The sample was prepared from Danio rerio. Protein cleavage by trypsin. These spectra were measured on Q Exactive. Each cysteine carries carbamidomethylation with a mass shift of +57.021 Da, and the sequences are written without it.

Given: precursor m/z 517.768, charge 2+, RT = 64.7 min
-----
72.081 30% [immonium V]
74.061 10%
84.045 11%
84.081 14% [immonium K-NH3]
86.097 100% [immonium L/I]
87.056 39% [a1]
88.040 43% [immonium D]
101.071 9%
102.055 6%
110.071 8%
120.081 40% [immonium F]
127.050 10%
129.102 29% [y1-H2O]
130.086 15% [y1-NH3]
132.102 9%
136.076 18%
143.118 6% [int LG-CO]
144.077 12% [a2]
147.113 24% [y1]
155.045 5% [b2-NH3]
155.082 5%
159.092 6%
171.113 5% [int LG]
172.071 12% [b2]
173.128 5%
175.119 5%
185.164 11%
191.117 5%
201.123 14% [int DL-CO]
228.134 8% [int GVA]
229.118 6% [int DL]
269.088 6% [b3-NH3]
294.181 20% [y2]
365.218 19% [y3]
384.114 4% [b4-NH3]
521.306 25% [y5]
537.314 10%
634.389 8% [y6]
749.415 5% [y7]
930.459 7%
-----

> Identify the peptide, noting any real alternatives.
{"NGNDLGVAFK": 0.99}

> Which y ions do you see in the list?
y1, y2, y3, y5, y6 and y7.

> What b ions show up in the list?
b2.